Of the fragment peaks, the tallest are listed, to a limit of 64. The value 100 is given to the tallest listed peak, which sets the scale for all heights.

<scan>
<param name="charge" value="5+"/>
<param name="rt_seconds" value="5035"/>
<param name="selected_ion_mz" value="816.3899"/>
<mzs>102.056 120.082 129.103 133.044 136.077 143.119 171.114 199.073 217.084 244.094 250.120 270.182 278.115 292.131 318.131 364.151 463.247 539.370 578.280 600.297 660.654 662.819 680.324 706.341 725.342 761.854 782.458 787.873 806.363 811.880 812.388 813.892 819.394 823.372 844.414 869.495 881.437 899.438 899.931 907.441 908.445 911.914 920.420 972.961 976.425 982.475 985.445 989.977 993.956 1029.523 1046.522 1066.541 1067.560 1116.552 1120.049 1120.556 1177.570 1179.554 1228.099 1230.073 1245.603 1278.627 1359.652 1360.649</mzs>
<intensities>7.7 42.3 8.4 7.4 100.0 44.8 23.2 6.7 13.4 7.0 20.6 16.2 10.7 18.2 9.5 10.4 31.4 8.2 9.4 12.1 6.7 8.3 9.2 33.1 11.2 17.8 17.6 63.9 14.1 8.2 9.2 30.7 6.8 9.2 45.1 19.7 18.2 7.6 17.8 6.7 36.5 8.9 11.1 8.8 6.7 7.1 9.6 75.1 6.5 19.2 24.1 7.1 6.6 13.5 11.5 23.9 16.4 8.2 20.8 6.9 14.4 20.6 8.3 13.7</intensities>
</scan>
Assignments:
463.247	y3 +C[+57.0215]RK
578.280	y4 +D
725.342	y5 +F
881.437	y7 +GV
1066.541	y9 +GK
662.819	y11 2+ +EE
706.341	y12 2+ +S
787.873	y13 2+ +Y
844.414	y14 2+ +L
908.445	y15 2+ +Q
989.977	y16 2+ +Y
1046.522	y17 2+ +I
1120.049	y18 2+ +F
1177.570	y19 2+ +D
1228.099	y20 2+ +T
1278.627	y21 2+ +T
171.114	b2 +GL
270.182	b3 +V
539.370	b5 +LR
782.458	b7 +NE
869.495	b8 +S
1029.523	b9 +C[+57.0215]
1116.552	b10 +S
1245.603	b11 +E
1359.652	b12 +N
680.324	b12 2+
761.854	b13 2+ +Y
812.388	b14 2+ +T
920.420	b16 2+ +TD
993.956	b17 2+ +F
129.103	y1-H2O
899.438	y15-H2O 2+
899.931	y15-NH3 2+
911.914	b16-NH3 2+
985.445	b17-NH3 2+
143.119	a2
199.073	ES-H2O internal
217.084	ES internal
244.094	NE internal
250.120	NY-CO internal
278.115	NY internal
292.131	YQ internal
318.131	TTD internal
364.151	TDF internal
102.056	E immonium
120.082	F immonium
133.044	C(cam) immonium
136.077	Y immonium
1120.556	y18 2+ isotope
1360.649	b12 isotope
Proposed peptides:
* GLVLRNESC[+57.0215]SENYTTDFIYQLYSEEGKGVFDC[+57.0215]RK	0.99
Calculated monoisotopic mass: 4076.8884 Da; Error: +6.0 ppm; Share of listed intensity explained: 88%; Protein match: ATP-dependent 6-phosphofructokinase, platelet type (PFKP, Q01813); Taxon: Homo sapiens; Stretches of unproven order: G1-L2, L4-R5, N6-E7, G26-K27, G28-V29, C32-K34

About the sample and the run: The specimen is from Homo sapiens. Conditions of this sample: extract: whole proteome; method: triplex SILAC (light/medium/heavy), basic reversed-phase fractionation, Q Exactive; silac mix: light DMSO, medium lenalidomide 1 uM, heavy lenalidomide 10 uM; fraction: 18. Proteolytic enzyme: trypsin. The spectra were recorded with HCD fragmentation.